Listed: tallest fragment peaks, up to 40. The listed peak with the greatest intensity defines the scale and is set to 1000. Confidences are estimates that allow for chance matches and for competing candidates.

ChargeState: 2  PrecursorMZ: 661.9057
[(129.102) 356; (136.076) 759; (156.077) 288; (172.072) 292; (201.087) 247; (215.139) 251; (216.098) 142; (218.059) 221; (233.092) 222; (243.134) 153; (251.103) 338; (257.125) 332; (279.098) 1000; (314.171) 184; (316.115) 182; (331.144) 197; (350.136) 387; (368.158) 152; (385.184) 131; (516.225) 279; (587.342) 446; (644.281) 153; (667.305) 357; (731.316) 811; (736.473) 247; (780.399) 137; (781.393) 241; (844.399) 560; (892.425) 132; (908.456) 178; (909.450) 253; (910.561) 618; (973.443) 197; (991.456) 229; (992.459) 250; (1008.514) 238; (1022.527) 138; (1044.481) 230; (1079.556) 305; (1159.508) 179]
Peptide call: [Carbamidomethyl]-GGLKPLIPTLEK, probability 0.25 / something else, probability 0.75
Annotation: y1-H2O at 129.102, b2 at 172.072, y5 at 587.342, b7 at 736.473, y8 at 910.561

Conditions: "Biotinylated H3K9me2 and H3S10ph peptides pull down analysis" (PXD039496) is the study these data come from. The analysed material came from Mus musculus. Mouse spermatogonial stem cells were differentiated in vitro for 48 h by co-culture with testicular somatic cells, and lysates were used for pull-down with biotinylated histone H3 peptides. Unmodified H3, H3K9me2 and H3S10ph peptide baits (three replicates each) were compared to identify modification-specific binding proteins. Recorded for this sample: strain: EGFP-SSC cell line; material: spermatogonial stem cell lysate; treatment: H3S10ph peptide bait; time: 48 h differentiation co-culture; extract: biotin-streptavidin peptide pull-down, on-bead digest. Protease used: trypsin. The mass spectrometer was Orbitrap Fusion Lumos. Note that fragments of known charge are reported as if singly charged.